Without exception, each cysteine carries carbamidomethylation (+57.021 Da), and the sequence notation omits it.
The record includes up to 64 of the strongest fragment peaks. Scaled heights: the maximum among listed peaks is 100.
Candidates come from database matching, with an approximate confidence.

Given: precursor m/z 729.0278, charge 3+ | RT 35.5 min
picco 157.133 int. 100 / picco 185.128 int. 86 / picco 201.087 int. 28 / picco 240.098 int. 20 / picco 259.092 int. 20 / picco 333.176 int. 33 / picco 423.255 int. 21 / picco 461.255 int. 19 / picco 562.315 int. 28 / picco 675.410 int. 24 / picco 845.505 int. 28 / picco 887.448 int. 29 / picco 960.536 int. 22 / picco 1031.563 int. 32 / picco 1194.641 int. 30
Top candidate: LAEEYEQQYADGLITKGEK (90%)
PTMs: none | Calculated monoisotopic mass: 2184.0586 Da | Precursor error: +1.3 ppm | Matched intensity: 87% | Backbone bonds with an ion: 8 of 18 | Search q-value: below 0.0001 | Protein: DNA-directed RNA polymerase subunit beta' (rpoC, Q9AAU1) | Protein's organism: Caulobacter vibrioides
Fragment matches:
a2 157.133
b2 185.128
int. AE 201.087
int. EE 259.092
y3 333.176
y8 2+ 423.255
y5 562.315
y6 675.410
y8 845.505
y9 960.536
y10 1031.563
y11 1194.641

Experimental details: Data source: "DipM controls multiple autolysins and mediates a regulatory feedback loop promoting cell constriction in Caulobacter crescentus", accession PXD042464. Taxonomy: Caulobacter vibrioides. The sample: strain: NA1000 derivative; material: cells; extract: anti-FLAG co-immunoprecipitation after formaldehyde crosslinking. Protease: trypsin. Fragmentation by HCD; spectra measured on Q Exactive Plus.